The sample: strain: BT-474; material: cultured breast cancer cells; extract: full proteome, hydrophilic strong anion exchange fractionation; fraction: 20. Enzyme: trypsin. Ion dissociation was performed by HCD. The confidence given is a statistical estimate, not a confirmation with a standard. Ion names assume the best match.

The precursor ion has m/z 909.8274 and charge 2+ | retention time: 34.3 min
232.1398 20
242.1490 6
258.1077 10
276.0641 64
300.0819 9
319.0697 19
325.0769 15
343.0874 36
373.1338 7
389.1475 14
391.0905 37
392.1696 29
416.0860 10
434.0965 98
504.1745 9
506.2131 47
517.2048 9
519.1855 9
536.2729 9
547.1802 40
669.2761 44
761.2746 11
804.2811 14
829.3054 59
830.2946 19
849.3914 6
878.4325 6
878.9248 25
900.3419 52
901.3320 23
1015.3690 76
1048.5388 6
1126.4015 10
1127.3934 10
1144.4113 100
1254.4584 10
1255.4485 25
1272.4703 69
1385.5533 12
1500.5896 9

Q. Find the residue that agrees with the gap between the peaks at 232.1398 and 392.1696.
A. Taking the difference yields 160.0298, in agreement with cysteine (C) with carbamidomethylation, residue mass 160.0306.

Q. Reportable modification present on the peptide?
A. Yes, record carbamylation on the N-terminus, carbamidomethylation on C2, carbamidomethylation on C9 and carbamidomethylation on C12.

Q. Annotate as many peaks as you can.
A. y2 at 232.1398, LQ internal at 242.1490, QE internal at 258.1077, C(cam)D internal at 276.0641, b2 at 319.0697, QED internal at 373.1338, C(cam)DL internal at 389.1475, y3 at 392.1696, b3-H2O at 416.0860, b3 at 434.0965, y4 at 506.2131, C(cam)DLQ internal at 517.2048, a4 at 519.1855, b4 at 547.1802, y5 at 669.2761, b6 at 804.2811, y6 at 829.3054, y7 at 900.3419, y8 at 1015.3690, y9-H2O at 1126.4015, y9-NH3 at 1127.3934, y9 at 1144.4113, y10-H2O at 1254.4584, y10-NH3 at 1255.4485, y10 at 1272.4703, y11 at 1385.5533, y12 at 1500.5896

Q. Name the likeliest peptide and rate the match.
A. (carb)-DC(cam)DLQEDAC(cam)YNC(cam)GR
Assignment confidence: 99%
Lower-ranked matches: nothing close

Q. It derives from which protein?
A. CCHC-type zinc finger nucleic acid binding protein (CNBP, P62633), residues 66 to 79.

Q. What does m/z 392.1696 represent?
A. m/z 392.1696 is identified as y3, representing the last 3 residues (CGR), charge 1+.

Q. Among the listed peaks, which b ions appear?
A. b2, b3, b4 and b6.

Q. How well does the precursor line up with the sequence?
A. The calculated m/z comes out at 909.8274, for an error of 0.0 ppm.